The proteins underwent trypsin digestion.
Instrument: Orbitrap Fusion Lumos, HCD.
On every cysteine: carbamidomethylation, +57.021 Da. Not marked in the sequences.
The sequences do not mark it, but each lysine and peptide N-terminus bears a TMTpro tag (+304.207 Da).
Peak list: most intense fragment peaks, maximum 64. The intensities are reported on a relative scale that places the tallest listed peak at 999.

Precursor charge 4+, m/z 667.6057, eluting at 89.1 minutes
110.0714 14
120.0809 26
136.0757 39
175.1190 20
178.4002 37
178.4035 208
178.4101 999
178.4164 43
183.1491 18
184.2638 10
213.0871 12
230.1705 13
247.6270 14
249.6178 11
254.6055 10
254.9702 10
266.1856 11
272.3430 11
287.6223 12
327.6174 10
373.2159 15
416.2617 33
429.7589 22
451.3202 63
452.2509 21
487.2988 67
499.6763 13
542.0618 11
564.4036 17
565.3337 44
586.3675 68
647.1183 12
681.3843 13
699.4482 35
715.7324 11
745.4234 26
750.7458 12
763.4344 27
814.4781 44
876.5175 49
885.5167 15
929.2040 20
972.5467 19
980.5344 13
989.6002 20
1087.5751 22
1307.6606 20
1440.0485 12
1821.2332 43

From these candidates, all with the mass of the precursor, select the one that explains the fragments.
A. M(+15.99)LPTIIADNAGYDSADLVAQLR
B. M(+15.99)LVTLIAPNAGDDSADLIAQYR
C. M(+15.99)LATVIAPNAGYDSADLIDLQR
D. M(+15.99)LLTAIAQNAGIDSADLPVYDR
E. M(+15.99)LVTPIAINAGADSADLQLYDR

The peptide is M(+15.99)LPTIIADNAGYDSADLVAQLR (A).

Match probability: 0.99
Assignments: 136.0757 imm(Y); 175.1190 y1; 416.2617 y3; 452.2509 b1; 487.2988 y4; 565.3337 b2; 586.3675 y5; 699.4482 y6; 745.4234 b4-H2O; 763.4344 b4; 814.4781 y7; 876.5175 b5; 885.5167 y8; 972.5467 y9; 989.6002 b6; 1087.5751 y10; 1307.6606 y12